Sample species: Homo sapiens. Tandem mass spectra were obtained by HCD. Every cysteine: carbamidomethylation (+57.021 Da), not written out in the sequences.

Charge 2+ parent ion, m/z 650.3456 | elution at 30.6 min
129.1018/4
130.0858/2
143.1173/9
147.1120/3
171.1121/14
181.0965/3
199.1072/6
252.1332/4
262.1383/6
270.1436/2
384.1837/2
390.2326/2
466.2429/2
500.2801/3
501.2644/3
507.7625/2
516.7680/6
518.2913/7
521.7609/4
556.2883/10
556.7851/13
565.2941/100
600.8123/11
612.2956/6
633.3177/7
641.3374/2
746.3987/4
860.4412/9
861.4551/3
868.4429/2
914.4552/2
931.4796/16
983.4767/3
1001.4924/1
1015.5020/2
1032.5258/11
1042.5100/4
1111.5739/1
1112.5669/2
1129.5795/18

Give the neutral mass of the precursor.
Applying (m/z − 1.00728) × 2 yields 1298.677 Da.

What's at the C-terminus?
Residue: lysine (K).

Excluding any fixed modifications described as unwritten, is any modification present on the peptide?
Negative.

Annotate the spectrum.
[(147.1120, "y(1)"), (262.1383, "y(2)"), (390.2326, "y(3)"), (518.2913, "y(4)"), (633.3177, "y(5)"), (746.3987, "y(6)"), (860.4412, "y(7)"), (931.4796, "y(8)"), (466.2429, "y(8)++"), (1032.5258, "y(9)"), (516.7680, "y(9)++"), (1129.5795, "y(10)"), (565.2941, "y(10)++"), (600.8123, "y(11)++"), (171.1121, "b(2)"), (129.1018, "y(1)-H2O"), (130.0858, "y(1)-NH3"), (500.2801, "y(4)-H2O"), (501.2644, "y(4)-NH3"), (914.4552, "y(8)-NH3"), (1015.5020, "y(9)-NH3"), (507.7625, "y(9)-H2O++"), (1111.5739, "y(10)-H2O"), (556.2883, "y(10)-H2O++"), (556.7851, "y(10)-NH3++"), (143.1173, "a(2)"), (641.3374, "p-H2O++"), (181.0965, "internal PT-H2O"), (199.1072, "internal PT"), (252.1332, "internal APT-H2O"), (270.1436, "internal APT"), (384.1837, "internal PTAN"), (612.2956, "internal PTANLD")]

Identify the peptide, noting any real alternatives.
1. VAPTANLDQKDK - 99%